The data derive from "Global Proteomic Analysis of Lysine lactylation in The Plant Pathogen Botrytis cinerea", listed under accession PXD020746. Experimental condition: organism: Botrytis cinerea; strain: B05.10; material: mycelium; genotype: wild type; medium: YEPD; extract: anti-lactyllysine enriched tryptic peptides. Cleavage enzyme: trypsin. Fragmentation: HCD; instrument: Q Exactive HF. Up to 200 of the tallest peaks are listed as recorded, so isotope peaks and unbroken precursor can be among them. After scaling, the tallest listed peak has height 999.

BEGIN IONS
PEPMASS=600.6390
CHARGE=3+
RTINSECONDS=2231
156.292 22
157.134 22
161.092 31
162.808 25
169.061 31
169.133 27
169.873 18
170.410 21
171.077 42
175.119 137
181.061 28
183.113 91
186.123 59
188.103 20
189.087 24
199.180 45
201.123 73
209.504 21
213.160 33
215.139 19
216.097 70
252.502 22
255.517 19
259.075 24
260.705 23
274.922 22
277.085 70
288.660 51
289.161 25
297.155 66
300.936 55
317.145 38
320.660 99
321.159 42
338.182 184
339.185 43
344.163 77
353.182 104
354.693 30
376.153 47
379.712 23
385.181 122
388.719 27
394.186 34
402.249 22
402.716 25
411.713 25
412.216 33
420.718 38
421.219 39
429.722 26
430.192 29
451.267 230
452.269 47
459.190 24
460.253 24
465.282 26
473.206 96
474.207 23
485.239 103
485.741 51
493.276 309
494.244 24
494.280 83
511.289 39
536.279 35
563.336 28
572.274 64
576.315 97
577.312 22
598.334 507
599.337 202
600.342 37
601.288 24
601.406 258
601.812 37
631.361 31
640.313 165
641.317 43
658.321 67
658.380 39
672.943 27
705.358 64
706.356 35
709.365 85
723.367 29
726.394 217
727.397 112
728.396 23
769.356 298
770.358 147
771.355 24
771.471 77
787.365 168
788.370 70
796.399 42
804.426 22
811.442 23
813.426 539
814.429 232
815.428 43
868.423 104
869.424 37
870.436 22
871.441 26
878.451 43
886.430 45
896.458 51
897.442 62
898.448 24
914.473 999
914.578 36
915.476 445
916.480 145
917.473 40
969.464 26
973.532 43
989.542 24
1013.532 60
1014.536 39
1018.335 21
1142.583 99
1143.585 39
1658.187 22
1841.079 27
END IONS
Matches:
  EGKPVM(ox)EVTSQFLYR: secure
Formula: C80H126N20O25S
Matched intensity: 79%
Bond coverage: 11 of 14
Stretches of unproven order: E1-P4
Ion assignments: 175.12 (y1) | 338.18 (y2) | 451.27 (y3) | 598.33 (y4) | 726.39 (y5) | 813.43 (y6) | 914.47 (y7) | 1013.53 (y8) | 1142.58 (y9) | 412.22 (b4) | 511.29 (b5) | 658.32 (b6) | 787.37 (b7) | 394.19 (b7^2+) | 886.43 (b8) | 494.24 (b9^2+) | 709.37 (y5-NH3) | 796.40 (y6-NH3) | 896.46 (y7-H2O) | 897.44 (y7-NH3) | 169.06 (b2-H2O) | 297.16 (b3-H2O) | 493.28 (b5-H2O) | 640.31 (b6-H2O) | 320.66 (b6-H2O^2+) | 723.37 (b7-CH4SO) | 769.36 (b7-H2O) | 385.18 (b7-H2O^2+) | 868.42 (b8-H2O) | 969.46 (b9-H2O) | 485.24 (b9-H2O^2+) | 161.09 (internal-TS-CO) | 171.08 (internal-TS-H2O) | 183.11 (internal-VT-H2O) | 186.12 (internal-GK) | 188.10 (internal-SQ-CO) | 189.09 (internal-TS) | 201.12 (internal-VT) | 216.10 (internal-SQ) | 259.08 (internal-M(ox)E-H2O) | 277.09 (internal-M(ox)E) | 317.15 (internal-TSQ) | 344.16 (internal-PVM(ox)) | 376.15 (internal-VM(ox)E) | 473.21 (internal-PVM(ox)E) | 572.27 (internal-PVM(ox)EV) | 321.16 (b6-H2O^2+ iso1) | 339.19 (y2 iso1) | 452.27 (y3 iso1) | 474.21 (internal-PVM(ox)E iso1) | 485.74 (b9-H2O^2+ iso1) | 494.28 (b5-H2O iso1) | 599.34 (y4 iso1) | 600.34 (y4 iso2) | 641.32 (b6-H2O iso1) | 727.40 (y5 iso1) | 728.40 (y5 iso2) | 770.36 (b7-H2O iso1) | 771.36 (b7-H2O iso2) | 788.37 (b7 iso1) | 814.43 (y6 iso1) | 815.43 (y6 iso2) | 869.42 (b8-H2O iso1) | 898.45 (y7-NH3 iso1) | 915.48 (y7 iso1) | 916.48 (y7 iso2) | 1014.54 (y8 iso1) | 1143.59 (y9 iso1)